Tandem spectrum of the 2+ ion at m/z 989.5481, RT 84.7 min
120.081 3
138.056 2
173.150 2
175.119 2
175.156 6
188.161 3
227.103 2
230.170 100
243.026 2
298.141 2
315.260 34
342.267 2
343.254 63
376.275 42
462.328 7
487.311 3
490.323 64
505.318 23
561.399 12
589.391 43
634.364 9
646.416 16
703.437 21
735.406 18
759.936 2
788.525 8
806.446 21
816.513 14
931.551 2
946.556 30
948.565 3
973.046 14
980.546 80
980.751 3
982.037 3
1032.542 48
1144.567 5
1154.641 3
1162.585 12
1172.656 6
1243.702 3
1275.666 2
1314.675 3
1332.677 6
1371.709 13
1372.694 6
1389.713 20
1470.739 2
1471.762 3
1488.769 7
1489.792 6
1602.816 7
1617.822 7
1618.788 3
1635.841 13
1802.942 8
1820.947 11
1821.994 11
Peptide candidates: no confident match

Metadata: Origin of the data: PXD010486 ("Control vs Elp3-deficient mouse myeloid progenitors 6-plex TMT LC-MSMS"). Sample organism: Mus musculus. Sample details: material: bone marrow myeloid progenitor cells (Lineage- Sca1- Kit+); genotypes mixed: control (Elp3 floxed) and Elp3-deficient (Elp3 floxed vav-iCre), 3 each. Proteins were subjected to digestion with trypsin. These spectra were measured on Q Exactive.